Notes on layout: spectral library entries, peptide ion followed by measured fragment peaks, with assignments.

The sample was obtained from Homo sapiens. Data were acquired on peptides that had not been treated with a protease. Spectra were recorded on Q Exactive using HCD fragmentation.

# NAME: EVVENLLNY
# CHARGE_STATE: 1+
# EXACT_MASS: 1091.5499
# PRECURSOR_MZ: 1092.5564
M/Z,Relative,annotation
684.355,1000,b6
666.344,618,b6-18
343.161,530,int. VEN
229.118,454,b2
456.244,452,int. VENL
357.176,439,int. ENL
571.271,422,b5
667.328,420,b6-17
585.287,363,
228.134,324,int. NL
554.243,294,b5-17
244.092,276,int. EN
639.333,271,
568.260,237,
328.186,229,b3
310.175,212,
457.228,209,b4
656.359,205,a6
341.218,197,int. NLL
470.260,179,int. ENLL
780.412,174,b7-17
439.218,172,b4-18
797.438,170,b7
339.166,156,int. ENL-18
553.260,156,b5-18
555.312,153,
569.327,147,
296.124,143,y2
698.371,143,
752.417,136,
681.344,131,
201.123,131,a2
342.201,120,
453.233,109,
428.250,109,
567.276,102,
425.239,97,
526.250,94,
396.249,90,
525.296,89,
452.249,85,
297.180,83,
486.219,81,
472.204,75,
552.302,75,
442.229,74,int. VVEN
524.307,74,
200.139,73,int. NL-28
469.192,70,
538.286,68,
243.133,68,
599.300,66,
540.266,62,
582.276,61,
409.207,60,y3
912.469,59,
282.181,58,
226.082,58,int. EN-18
411.223,57,
550.250,57,
894.454,57,b8-17
543.278,56,a5
668.393,56,
311.171,55,
P(correct): 99%

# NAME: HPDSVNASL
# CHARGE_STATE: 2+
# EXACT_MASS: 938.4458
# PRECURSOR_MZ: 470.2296
M/Z,Relative,annotation
132.102,1000,y1
650.289,781,b6
219.134,726,y2
721.325,591,b7
110.071,458,H immonium
235.119,338,b2
129.102,333,
536.246,292,b5
790.346,278,b8-18
703.315,233,b7-18
693.331,212,a7
419.245,206,
120.081,198,
632.278,193,b6-18
437.177,182,b4
136.075,174,
173.128,173,
808.356,172,b8
332.135,163,b3-18
325.648,154,b6(2+)
518.235,149,b5-18
254.629,131,
201.123,125,y2-18
173.092,112,
171.113,111,
159.076,110,int. AS
373.165,104,
102.055,103,
268.627,101,b5(2+)
772.335,94,
740.432,91,
327.176,91,
525.305,90,
361.166,88,b7(2+)
396.196,85,
157.097,83,
584.266,80,int. PDSVNA
684.366,79,
199.108,78,
234.135,74,
184.073,70,
101.071,69,
186.087,69,int. NA
185.092,68,
189.087,62,
131.081,61,int. AS-28
288.027,60,
419.168,60,b4-18
452.711,60,
141.102,59,
145.097,58,
675.322,58,
461.225,55,prec-18(2+)
773.326,54,
169.097,53,
513.232,52,int. PDSVN
217.082,50,
387.165,49,
245.624,48,
710.368,48,
141.066,47,int. AS-18
410.733,46,
807.424,46,
272.160,46,y3-18
P(correct): 99%

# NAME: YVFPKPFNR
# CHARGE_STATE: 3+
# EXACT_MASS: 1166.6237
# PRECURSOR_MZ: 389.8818
M/Z,Relative,annotation
136.075,1000,Y immonium
533.282,763,y4
129.102,475,
235.144,408,a2
453.252,267,y7(2+)
226.155,239,int. PK
758.430,207,y6
286.049,203,
379.718,185,y6(2+)
661.376,158,y5
312.065,121,
174.112,110,
331.192,103,y5(2+)
219.149,94,int. VF-28
352.209,91,
262.049,84,
217.134,79,
244.038,73,
538.345,71,
132.101,67,
245.128,61,b2-18
263.139,57,b2
267.146,48,y4(2+)
175.119,45,y1
147.044,42,
287.057,42,
373.225,39,int. FPK
436.228,39,y3
316.061,34,
156.102,33,
156.077,31,
516.258,30,y4-17
375.733,29,
502.790,28,y8(2+)
245.047,28,
336.875,25,
641.398,24,
190.123,23,
372.225,23,
217.083,23,
164.071,23,
329.208,23,
351.561,21,
527.794,20,
170.118,20,
247.144,19,int. VF
199.977,19,
382.161,19,
632.389,19,
300.065,19,
235.159,18,
372.267,17,
647.353,17,
269.047,17,
329.068,17,
510.290,17,
346.202,17,
365.114,16,
344.242,16,
130.086,16,
243.135,16,
147.112,16,
188.129,16,
371.291,15,
P(correct): 99%

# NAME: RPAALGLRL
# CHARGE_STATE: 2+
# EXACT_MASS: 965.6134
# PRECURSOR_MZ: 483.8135
M/Z,Relative,annotation
427.272,1000,
184.073,412,
475.301,278,prec-17(2+)
136.075,214,
104.107,209,
810.519,204,y8
129.102,194,
157.108,166,
120.081,138,
132.102,129,y1
182.081,112,
454.290,111,
418.760,109,
474.808,107,prec-18(2+)
418.267,107,b8(2+)
110.071,106,
112.087,83,R-17 immonium
679.424,74,b7
907.572,71,
102.055,65,
271.176,60,y2-17
165.055,56,
610.367,49,
219.134,48,
147.044,48,
566.340,45,b6
133.085,45,
177.055,44,
115.086,42,
433.715,41,
322.212,40,
175.119,38,
697.436,37,
749.431,37,
405.763,36,y8(2+)
215.139,36,
723.453,35,
101.071,35,
713.470,34,y7
337.195,33,
183.149,31,
469.281,30,
818.497,29,b8-17
651.429,29,a7
171.149,29,
169.097,29,
426.001,27,
201.123,27,
308.197,27,
234.112,27,
467.219,26,
539.293,26,
336.192,26,
143.118,26,
141.102,25,
555.361,25,
509.319,25,b5
173.128,25,
292.202,24,
295.140,24,
240.134,23,int. PAA
140.082,23,
466.217,23,
465.306,23,
P(correct): 95%